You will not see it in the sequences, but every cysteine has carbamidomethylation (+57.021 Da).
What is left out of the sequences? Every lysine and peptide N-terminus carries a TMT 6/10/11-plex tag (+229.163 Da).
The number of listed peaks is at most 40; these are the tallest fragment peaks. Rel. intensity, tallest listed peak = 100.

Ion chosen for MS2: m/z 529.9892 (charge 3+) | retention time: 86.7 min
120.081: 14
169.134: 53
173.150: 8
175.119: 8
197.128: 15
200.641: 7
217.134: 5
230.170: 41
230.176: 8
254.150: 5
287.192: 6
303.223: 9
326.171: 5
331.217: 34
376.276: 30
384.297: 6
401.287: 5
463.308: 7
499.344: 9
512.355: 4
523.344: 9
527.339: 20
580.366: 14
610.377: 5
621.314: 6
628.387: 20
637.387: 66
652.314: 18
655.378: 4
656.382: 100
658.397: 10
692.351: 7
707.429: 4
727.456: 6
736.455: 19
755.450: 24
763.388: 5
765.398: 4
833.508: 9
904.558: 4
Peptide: TPVEVPVGGFK [0.99]
Mass error: +1.3 ppm
Matched intensity: 79%
Cleavages seen: 9 of 10
Source protein: Plectin (PLEC, Q15149)
Organism: Homo sapiens
Order not shown by the fragments: P2-V3
Assigned peaks: 656.382: b(4); 637.387: y(4); 169.134: internal PV-CO; 230.170: intact tag; 331.217: b(1); 376.276: y(1); 755.450: b(5); 527.339: b(3); 628.387: a(4); 736.455: y(5); 197.128: internal PV; 580.366: y(3); 120.081: immonium F; 833.508: y(6); 303.223: a(1); 499.344: a(3); 523.344: y(2); 727.456: a(5); 326.171: internal PVE; 254.150: internal PVG

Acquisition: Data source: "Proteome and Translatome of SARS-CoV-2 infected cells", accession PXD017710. Sample species: Homo sapiens. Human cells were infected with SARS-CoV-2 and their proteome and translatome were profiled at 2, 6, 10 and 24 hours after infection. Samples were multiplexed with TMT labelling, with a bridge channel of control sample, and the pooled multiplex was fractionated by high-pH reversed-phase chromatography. The sample: run type: fraction series; material: cells; fraction: 5. The proteins were cleaved with trypsin. Fragmentation: HCD; instrument: Q Exactive HF.